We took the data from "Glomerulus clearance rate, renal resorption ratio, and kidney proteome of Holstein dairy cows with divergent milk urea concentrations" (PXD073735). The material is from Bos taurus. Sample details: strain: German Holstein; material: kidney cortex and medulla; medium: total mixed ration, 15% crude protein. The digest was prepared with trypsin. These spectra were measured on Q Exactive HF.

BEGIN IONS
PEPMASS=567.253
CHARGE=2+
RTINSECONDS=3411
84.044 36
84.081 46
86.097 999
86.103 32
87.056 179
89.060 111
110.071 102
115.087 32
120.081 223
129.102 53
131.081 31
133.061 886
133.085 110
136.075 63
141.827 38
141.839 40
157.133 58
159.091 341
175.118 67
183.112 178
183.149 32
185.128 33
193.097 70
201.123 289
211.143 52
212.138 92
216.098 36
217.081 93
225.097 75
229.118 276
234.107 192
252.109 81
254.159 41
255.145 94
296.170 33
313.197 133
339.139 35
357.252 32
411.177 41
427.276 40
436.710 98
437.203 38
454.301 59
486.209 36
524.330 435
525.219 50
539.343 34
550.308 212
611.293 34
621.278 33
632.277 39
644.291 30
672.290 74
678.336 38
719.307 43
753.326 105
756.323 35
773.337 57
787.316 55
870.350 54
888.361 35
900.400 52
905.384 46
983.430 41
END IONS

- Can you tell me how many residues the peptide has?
  Peptide length = 9 residues.

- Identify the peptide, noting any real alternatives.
  1) LDWSHNFTN, 99%

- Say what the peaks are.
  86.10  imm L/I
87.06  imm N
110.07  imm H
120.08  imm F
133.06  y(1)
159.09  imm W
201.12  a(2)
216.10  y(2)-H2O
217.08  y(2)-NH3
225.10  int(SH)
229.12  b(2)
234.11  y(2)
252.11  int(HN)
339.14  int(SHN)
411.18  int(WSH)
486.21  int(SHNF)
525.22  int(WSHN)
621.28  b(5)-H2O
632.28  y(5)
719.31  y(6)
753.33  b(6)
888.36  y(7)-NH3
900.40  b(7)
905.38  y(7)
983.43  b(8)-H2O

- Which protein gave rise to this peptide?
  Citrate synthase, mitochondrial (CS, Q29RK1), residues 234 to 242.